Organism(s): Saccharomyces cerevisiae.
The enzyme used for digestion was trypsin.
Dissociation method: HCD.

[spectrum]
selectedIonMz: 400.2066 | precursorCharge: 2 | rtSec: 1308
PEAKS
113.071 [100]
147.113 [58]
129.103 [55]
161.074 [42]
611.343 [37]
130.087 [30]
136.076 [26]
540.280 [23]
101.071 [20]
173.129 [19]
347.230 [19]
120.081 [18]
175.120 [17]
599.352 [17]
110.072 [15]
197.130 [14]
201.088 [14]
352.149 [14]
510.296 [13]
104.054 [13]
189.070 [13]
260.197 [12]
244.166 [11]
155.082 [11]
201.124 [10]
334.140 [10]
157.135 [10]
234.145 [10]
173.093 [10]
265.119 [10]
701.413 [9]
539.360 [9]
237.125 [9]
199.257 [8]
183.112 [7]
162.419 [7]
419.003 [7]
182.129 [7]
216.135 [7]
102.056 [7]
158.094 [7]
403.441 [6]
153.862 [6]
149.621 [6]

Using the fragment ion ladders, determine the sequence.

A neutral mass of 798.399 Da follows from the precursor at m/z 400.2066 with charge 2+.

y ladder (C-terminus first), start = water + proton (19.018):
y1 147.113: +128.095 = K
y2 260.197: +113.084 = L/I
y3 347.230: +87.033 = S
y4 510.296: +163.066 = Y
y5 611.343: +101.047 = T
End of the y ladder to MH+: 188.06 = a gap (could be G + M, or S + T, in either order)

Putting the steps together: [gap 188.06]TYSLK. This is not a full sequence. L is written for L/I.

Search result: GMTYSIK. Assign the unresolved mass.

The gap of 188.06 is GM, calculated 188.062.
Its calculated mass is 798.395 Da, and the precursor gives 798.399.

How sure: secure, 98%
Peak assignments: 147.113 = y1, 129.103 = y1-18, 161.074 = a2, 611.343 = y5, 130.087 = y1-17, 136.076 = imm(Y), 347.230 = y3, 352.149 = int TYS, 510.296 = y4, 104.054 = imm(M), 189.070 = b2, 260.197 = y2, 334.140 = int TYS-18